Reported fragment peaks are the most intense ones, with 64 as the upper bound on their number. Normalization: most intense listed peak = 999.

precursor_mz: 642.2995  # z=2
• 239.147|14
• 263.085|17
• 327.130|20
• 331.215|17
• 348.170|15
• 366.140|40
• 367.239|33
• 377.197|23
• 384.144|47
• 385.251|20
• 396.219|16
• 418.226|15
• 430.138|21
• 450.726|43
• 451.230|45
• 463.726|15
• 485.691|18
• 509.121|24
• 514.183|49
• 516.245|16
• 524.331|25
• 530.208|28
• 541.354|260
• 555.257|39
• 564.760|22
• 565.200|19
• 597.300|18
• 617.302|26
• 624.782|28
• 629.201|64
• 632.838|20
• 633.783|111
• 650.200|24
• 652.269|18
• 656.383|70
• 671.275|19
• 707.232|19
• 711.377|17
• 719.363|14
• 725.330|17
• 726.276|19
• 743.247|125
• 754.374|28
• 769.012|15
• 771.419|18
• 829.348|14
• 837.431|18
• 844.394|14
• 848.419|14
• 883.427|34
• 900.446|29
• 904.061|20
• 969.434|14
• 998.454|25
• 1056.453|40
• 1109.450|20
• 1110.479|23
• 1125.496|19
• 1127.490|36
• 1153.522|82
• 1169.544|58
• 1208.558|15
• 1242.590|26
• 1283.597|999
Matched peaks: {"y(2)+ +RR": 331.215, "y(4)+ +PL": 541.354, "y(5)+ +D": 656.383, "y(6)+ +D": 771.419, "y(7)+ +E": 900.446, "y(7)++": 450.726, "y(10)+ +PGD": 1169.544, "b(5)+": 384.144, "b(8)+ +EDD": 743.247, "b(11)++ +PLR": 555.257, "y(4)-NH3+": 524.331, "y(6)-NH3+": 754.374, "y(6)-H2O++": 377.197, "y(7)-NH3+": 883.427, "y(8)-NH3+": 998.454, "y(11)-H2O+": 1208.558, "b(5)-H2O+": 366.140, "parent-NH3++": 633.783, "parent+": 1283.597, "int. GPGD": 327.130, "int. PGDEDD": 629.201, "y(7)++ M+1": 451.230}
Interpretation: GGPGDEDDPLRR
Reliability: 0.99
Not ruled out: none
Bonds covered: 7 of 11
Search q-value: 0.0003
Protein's organism: Mus musculus
Order taken from the database: P3-D5, P9-L10

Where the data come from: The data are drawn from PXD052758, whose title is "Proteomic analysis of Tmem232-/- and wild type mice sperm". Biological source: Mus musculus. Recorded for this sample: material: sperm from caudal epididymis; time: 8 weeks old; multiplexed genotypes: Tmem232 knockout and wild type. Enzymatic digestion was performed using trypsin. Analysis was carried out on timsTOF Pro. The peak lists were processed by MaxQuant, which moves fragments of known charge to their 1+ m/z.